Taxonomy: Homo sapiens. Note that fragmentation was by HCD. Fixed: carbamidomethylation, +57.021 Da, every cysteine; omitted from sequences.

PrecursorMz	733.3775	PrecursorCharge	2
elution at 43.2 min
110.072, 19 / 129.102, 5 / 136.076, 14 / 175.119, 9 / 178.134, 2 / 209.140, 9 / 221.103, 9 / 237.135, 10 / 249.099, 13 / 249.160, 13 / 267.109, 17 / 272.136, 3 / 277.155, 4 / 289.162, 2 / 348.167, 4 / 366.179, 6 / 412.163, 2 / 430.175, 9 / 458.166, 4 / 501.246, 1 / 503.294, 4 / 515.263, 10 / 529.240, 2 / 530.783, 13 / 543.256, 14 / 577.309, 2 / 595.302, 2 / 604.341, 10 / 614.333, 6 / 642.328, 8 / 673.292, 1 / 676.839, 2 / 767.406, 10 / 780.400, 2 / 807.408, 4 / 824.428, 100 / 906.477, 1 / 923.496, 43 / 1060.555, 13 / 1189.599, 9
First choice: IYEHVGYTTLNR, probability 99%
Mods: none
Formula: C66H100N18O20
Matched intensity: 93%
Bonds covered: 10 of 11
Protein: N-chimaerin (CHN1, P15882)
Protein's organism: Homo sapiens
Order not shown by the fragments: T9-L10
Peaks accounted for: 110.07 [immonium H] | 136.08 [immonium Y] | 175.12 [y1] | 209.14 [int. HV-CO] | 237.14 [int. HV] | 249.10 [int. EH-H2O] | 249.16 [a2] | 267.11 [int. EH] | 272.14 [y2-NH3] | 277.16 [b2] | 289.16 [y2] | 348.17 [int. EHV-H2O] | 366.18 [int. EHV] | 412.16 [int. YEH-H2O] | 430.18 [int. YEH] | 503.29 [y4] | 515.26 [a4] | 529.24 [int. YEHV] | 530.78 [y9^2+] | 543.26 [b4] | 595.30 [y10^2+] | 604.34 [y5] | 614.33 [a5] | 642.33 [b5] | 676.84 [y11^2+] | 767.41 [y6] | 807.41 [y7-NH3] | 824.43 [y7] | 906.48 [y8-NH3] | 923.50 [y8] | 1060.56 [y9] | 1189.60 [y10]